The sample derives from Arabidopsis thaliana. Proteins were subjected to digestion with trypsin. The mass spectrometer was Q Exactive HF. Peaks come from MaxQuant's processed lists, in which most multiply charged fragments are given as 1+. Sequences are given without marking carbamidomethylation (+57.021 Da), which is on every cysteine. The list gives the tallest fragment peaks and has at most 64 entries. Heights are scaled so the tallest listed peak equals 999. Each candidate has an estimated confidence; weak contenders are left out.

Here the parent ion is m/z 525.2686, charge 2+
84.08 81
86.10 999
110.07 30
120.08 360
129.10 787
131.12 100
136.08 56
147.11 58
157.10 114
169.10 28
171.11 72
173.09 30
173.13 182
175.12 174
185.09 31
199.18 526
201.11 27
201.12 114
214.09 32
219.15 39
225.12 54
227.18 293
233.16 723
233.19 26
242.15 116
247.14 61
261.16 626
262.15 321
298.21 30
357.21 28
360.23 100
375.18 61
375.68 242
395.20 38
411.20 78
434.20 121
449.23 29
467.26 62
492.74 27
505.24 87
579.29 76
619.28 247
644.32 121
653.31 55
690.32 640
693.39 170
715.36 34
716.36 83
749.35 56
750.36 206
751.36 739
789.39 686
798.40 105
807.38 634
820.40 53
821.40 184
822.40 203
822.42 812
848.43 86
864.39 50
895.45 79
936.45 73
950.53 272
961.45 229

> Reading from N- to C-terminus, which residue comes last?
R, arginine.

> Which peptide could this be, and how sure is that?
LFVANAGDSR (90%)

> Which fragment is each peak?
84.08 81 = ?
86.10 999 = immonium L/I
110.07 30 = ?
120.08 360 = immonium F
129.10 787 = ?
131.12 100 = ?
136.08 56 = ?
147.11 58 = ?
157.10 114 = ?
169.10 28 = ?
171.11 72 = VA internal
173.09 30 = ?
173.13 182 = ?
175.12 174 = y(1)
185.09 31 = ?
199.18 526 = ?
201.11 27 = ?
201.12 114 = ?
214.09 32 = ?
219.15 39 = FV-CO internal
225.12 54 = ?
227.18 293 = ?
233.16 723 = a(2)
233.19 26 = ?
242.15 116 = ?
247.14 61 = FV internal
261.16 626 = b(2)
262.15 321 = y(2)
298.21 30 = ?
357.21 28 = ?
360.23 100 = b(3)
375.18 61 = ?
375.68 242 = ?
395.20 38 = y(8)^2
411.20 78 = ?
434.20 121 = y(4)
449.23 29 = ?
467.26 62 = ?
492.74 27 = ?
505.24 87 = y(5)
579.29 76 = ?
619.28 247 = y(6)
644.32 121 = ?
653.31 55 = ?
690.32 640 = y(7)
693.39 170 = ?
715.36 34 = ?
716.36 83 = ?
749.35 56 = ?
750.36 206 = ?
751.36 739 = ?
789.39 686 = y(8)
798.40 105 = ?
807.38 634 = ?
820.40 53 = ?
821.40 184 = ?
822.40 203 = ?
822.42 812 = ?
848.43 86 = ?
864.39 50 = ?
895.45 79 = ?
936.45 73 = y(9)
950.53 272 = ?
961.45 229 = ?

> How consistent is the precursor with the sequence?
-7.1 ppm, based on a calculated m/z of 525.2724.

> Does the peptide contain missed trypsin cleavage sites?
None were missed.

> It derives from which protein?
Probable protein phosphatase 2C 60 (At4g31860, Q9SZ53), residues 173 to 182 (not unique: other genes encoding it, 3).

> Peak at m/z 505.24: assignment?
What appears at m/z 505.24 is y(5), namely the last 5 residues (AGDSR), charge 1+.